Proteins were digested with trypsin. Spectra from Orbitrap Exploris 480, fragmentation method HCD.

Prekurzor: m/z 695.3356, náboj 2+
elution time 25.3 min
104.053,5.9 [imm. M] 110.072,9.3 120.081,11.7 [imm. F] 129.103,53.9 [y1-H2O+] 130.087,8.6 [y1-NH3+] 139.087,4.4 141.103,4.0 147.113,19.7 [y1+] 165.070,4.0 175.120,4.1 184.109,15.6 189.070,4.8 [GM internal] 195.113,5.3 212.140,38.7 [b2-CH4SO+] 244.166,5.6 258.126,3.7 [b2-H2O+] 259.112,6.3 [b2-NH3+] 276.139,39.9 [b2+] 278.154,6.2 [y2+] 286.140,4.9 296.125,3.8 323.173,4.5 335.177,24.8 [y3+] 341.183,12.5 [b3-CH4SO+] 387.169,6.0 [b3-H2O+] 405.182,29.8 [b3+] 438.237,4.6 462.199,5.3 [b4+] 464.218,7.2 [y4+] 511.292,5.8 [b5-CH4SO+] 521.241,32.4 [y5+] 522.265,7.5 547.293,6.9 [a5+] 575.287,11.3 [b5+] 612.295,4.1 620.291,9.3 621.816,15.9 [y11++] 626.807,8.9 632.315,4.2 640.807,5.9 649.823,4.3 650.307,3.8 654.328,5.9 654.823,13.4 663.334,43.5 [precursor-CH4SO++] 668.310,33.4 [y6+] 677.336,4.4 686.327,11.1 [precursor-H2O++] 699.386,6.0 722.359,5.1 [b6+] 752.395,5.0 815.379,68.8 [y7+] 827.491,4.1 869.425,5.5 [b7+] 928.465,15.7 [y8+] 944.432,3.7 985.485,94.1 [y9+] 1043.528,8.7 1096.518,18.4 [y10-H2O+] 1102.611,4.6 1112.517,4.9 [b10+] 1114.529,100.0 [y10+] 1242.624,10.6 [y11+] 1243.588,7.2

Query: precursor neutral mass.
Result 1388.657 Da; calc: (m/z − 1.00728) × 2.

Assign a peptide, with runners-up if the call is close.
1. M[+15.9949]KEGIFFGEGMK: 99%

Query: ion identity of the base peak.
m/z 1114.529 represents y10+, namely the last 10 residues (EGIFFGEGMK), charge 1+.

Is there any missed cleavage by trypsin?
The peptide has 1, after K2.

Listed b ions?
b2, b3, b4, b5, b6, b7 and b10.